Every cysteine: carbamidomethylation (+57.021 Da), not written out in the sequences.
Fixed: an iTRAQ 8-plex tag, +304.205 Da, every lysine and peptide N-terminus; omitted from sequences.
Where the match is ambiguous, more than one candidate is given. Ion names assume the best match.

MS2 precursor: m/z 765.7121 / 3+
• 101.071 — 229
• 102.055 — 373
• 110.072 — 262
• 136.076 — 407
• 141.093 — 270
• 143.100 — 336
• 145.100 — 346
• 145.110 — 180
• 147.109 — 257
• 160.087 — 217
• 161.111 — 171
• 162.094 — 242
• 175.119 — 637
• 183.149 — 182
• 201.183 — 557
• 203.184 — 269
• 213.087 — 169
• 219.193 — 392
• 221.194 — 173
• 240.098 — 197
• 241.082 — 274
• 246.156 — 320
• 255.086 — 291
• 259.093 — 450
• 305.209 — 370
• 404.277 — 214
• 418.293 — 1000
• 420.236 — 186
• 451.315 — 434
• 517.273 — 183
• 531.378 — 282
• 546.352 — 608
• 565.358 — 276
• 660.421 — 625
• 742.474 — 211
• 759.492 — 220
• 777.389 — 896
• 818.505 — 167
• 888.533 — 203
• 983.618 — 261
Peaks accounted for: y(1) at 175.12, y(4) at 517.27, y(6) at 777.39, b(1) at 418.29, b(2) at 531.38, b(3) at 660.42, b(4) at 759.49, b(5) at 888.53, imm. Q at 101.07, imm. E at 102.06, imm. Y at 136.08
Proposed sequence: IIEVEEEQEDPYLNDR 0.99
Intensity explained: 38%; Backbone bonds with an ion: 8 of 15; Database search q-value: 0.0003; Taxon: Homo sapiens; Residues the ladder does not order: E6-D10, P11-Y12, L13-D15

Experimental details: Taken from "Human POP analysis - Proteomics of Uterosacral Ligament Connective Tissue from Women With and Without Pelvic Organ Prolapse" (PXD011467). The sample analysed here came from Homo sapiens. Recorded for this sample: material: uterosacral ligament connective tissue. The digesting enzyme was trypsin. Run on Q Exactive.